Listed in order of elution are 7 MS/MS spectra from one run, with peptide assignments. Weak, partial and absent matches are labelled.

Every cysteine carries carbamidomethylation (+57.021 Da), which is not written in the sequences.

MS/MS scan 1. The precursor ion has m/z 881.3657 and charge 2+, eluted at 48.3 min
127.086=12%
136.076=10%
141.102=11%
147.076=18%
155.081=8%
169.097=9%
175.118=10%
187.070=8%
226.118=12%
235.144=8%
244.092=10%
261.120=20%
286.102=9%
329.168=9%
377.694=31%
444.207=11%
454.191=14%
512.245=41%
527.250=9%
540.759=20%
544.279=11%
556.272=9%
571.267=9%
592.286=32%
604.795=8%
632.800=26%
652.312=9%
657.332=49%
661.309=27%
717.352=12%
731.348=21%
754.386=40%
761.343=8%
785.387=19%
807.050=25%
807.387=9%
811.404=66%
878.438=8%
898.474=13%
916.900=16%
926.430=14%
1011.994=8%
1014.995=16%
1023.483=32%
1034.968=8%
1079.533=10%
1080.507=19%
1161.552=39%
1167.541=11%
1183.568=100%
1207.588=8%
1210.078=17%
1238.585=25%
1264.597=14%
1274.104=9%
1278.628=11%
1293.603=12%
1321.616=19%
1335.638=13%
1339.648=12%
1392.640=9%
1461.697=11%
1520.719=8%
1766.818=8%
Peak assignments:
immonium Y	136.076
y1	147.076
a2	235.144
y2-NH3	244.092
y2	261.120
Match: YVEDYEQGLSGEMNQ (60%)
Measured neutral mass: 1760.717 Da

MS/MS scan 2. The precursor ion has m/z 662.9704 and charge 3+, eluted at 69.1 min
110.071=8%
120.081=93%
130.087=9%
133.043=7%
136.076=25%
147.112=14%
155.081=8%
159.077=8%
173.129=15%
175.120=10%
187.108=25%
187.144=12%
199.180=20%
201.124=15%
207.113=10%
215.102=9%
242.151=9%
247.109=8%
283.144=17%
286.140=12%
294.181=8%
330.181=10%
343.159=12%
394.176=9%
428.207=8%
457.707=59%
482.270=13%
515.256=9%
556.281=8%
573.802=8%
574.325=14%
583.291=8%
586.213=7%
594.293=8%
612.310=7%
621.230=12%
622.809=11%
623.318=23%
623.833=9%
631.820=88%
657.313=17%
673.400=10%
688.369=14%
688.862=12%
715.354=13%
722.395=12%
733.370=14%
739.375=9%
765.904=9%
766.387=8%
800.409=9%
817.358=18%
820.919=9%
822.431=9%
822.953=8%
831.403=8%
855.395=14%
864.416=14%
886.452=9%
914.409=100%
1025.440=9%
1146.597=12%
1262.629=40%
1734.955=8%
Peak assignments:
immonium F	120.081
y1-NH3	130.087
immonium C(cam)	133.043
y1	147.112
a2	199.180
y2	294.181
y7^2	457.707
y4	556.281
b5-NH3	583.291
int. PCTDF	621.230
y5	657.313
b6	715.354
y6	817.358
b8-H2O	855.395
y7	914.409
y8-H2O	1025.440
Match: LIQNMDASAEPCTDFFK (90%)
Precursor error: +1.5 ppm
Measured neutral mass: 1985.889 Da

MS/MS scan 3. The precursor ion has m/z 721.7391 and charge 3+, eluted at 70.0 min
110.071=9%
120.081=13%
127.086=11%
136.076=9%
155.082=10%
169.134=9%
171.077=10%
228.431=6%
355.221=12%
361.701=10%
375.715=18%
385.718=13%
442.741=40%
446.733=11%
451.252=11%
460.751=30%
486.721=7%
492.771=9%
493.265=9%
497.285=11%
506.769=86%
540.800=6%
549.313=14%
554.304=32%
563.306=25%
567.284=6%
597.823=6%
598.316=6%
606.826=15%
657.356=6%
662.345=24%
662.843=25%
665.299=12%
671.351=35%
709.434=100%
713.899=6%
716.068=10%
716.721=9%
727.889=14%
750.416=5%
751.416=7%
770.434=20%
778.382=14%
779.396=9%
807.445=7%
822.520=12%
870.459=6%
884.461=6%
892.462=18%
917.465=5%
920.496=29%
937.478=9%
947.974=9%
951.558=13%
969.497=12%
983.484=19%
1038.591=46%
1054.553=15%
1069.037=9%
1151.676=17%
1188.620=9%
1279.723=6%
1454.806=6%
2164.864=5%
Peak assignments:
immonium H	110.071
b2-NH3^2	127.086
immonium Y	136.076
y6^2	355.221
b6^2	385.718
b7^2	442.741
b8^2	506.769
b9-H2O^2	554.304
b9^2	563.306
b10-H2O^2	597.823
b10-NH3^2	598.316
b10^2	606.826
b11-H2O^2	662.345
b11-H2O^2 M+1	662.843
b11^2	671.351
y6	709.434
precursor-NH3^3	716.068
b12^2	727.889
b6	770.434
y7	822.520
b7	884.461
y8	951.558
y9	1038.591
y10	1151.676
y11	1279.723
Match: RLYLSHNQLSEIPLNLPR (90%)
Precursor error: -0.3 ppm
Measured neutral mass: 2162.195 Da

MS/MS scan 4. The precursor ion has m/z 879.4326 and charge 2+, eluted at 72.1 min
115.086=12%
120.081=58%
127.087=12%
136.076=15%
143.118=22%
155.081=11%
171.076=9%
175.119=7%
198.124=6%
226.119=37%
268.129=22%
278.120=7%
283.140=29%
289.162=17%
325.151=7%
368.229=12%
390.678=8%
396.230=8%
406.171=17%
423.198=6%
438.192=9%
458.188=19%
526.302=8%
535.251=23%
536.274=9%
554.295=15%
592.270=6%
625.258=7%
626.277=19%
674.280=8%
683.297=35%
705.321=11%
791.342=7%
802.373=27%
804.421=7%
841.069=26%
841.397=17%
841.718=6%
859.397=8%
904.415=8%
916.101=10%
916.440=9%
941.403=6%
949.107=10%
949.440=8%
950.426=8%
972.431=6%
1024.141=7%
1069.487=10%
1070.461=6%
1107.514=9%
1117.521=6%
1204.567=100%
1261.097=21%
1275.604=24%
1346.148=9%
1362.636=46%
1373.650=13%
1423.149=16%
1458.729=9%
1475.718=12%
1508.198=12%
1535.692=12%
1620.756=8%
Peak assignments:
immonium F	120.081
a2	127.087
b2	155.081
int. APG	226.119
b3	283.140
a6	526.302
b6	554.295
y7	804.421
y10	1107.514
y11	1204.567
y12	1275.604
y13	1362.636
y14	1475.718
Match: GPQISAPGMDFNLEGPK (90%)
Precursor error: +3.0 ppm
Measured neutral mass: 1756.851 Da

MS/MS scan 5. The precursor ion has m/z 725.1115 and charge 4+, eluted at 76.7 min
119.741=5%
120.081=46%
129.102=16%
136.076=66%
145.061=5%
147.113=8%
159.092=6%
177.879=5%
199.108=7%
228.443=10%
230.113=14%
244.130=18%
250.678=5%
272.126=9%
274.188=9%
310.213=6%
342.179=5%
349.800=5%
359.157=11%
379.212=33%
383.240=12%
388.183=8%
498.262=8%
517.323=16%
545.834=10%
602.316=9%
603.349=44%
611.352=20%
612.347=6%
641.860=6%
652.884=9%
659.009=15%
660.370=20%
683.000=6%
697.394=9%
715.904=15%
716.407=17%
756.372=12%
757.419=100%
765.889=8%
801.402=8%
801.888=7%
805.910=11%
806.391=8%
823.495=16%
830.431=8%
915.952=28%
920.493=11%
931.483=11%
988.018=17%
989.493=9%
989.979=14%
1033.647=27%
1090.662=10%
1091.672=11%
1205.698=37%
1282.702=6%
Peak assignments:
immonium F	120.081
immonium Y	136.076
int. GS	145.061
b2	230.113
y2	274.188
y7^2	379.212
y5	603.349
b11^2	641.860
y6	660.370
b13-H2O^2	756.372
y7	757.419
b14-H2O^2	805.910
b14-NH3^2	806.391
b16^2	915.952
y8	920.493
b17^2	989.493
b11	1282.702
Match: TQPLEHHNLLVCSVSDFYPGSIEVR (90%)
Precursor error: -0.3 ppm
Measured neutral mass: 2896.417 Da

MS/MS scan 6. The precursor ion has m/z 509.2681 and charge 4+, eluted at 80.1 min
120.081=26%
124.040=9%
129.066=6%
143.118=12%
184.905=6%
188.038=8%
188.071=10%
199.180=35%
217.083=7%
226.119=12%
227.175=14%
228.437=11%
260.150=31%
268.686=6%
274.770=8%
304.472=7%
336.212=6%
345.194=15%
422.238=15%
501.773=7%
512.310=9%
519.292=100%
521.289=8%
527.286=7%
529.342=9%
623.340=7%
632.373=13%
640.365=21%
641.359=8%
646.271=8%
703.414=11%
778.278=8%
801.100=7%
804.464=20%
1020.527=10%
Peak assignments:
immonium F	120.081
int. AG	129.066
a2	199.180
int. SE	217.083
int. PGA	226.119
b2	227.175
y5^2	260.150
y4	422.238
y10-H2O^2	501.773
b5	512.310
y5	519.292
b6-NH3	623.340
y6	632.373
b6	640.365
y7	703.414
y8	804.464
y10	1020.527
Match: IIGLDQVAGM[Oxidation]SETALPGAFK (90%)
Precursor error: -3.5 ppm
Measured neutral mass: 2033.043 Da

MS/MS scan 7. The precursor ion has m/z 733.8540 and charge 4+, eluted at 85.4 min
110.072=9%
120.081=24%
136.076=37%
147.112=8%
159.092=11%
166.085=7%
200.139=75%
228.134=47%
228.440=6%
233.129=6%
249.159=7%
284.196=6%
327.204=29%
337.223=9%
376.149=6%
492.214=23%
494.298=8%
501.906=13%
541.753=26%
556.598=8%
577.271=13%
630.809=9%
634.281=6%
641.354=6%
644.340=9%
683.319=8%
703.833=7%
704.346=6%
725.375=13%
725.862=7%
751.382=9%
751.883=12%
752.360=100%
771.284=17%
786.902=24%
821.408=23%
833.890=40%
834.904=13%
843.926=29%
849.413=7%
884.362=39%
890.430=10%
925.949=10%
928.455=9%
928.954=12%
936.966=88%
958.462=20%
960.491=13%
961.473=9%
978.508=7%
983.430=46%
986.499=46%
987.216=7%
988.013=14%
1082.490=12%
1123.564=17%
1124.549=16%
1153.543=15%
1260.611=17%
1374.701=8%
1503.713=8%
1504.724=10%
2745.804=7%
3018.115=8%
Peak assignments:
immonium H	110.072
immonium F	120.081
immonium Y	136.076
y1	147.112
int. VAL	284.196
int. PYD	376.149
y4	494.298
y13^3	501.906
y12^2	703.833
y13^2	752.360
b7	771.284
y7	821.408
y14^2	833.890
b8	884.362
y15^2	890.430
y16^2	925.949
y8	958.462
b9	983.430
b10	1082.490
b11	1153.543
y13	1503.713
y13 M+1	1504.724
Match: DPEEQGDIVVALYPYDGIHPDDLSFK (90%)
Precursor error: +1.9 ppm
Measured neutral mass: 2931.387 Da

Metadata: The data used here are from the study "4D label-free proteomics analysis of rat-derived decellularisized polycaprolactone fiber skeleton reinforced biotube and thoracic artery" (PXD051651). Origin (species): Rattus norvegicus. The study profiles the proteins in two decellularized rat-derived scaffolds to judge their capacity to induce vascular regeneration as vascular grafts. It compares a decellularized polycaprolactone fiber skeleton reinforced biotube with decellularized thoracic artery using label-free proteomics. Sample details: material: decellularized polycaprolactone fiber reinforced biotube. Protease used: trypsin. The instrument in this experiment was Orbitrap Fusion; ions were fragmented by HCD.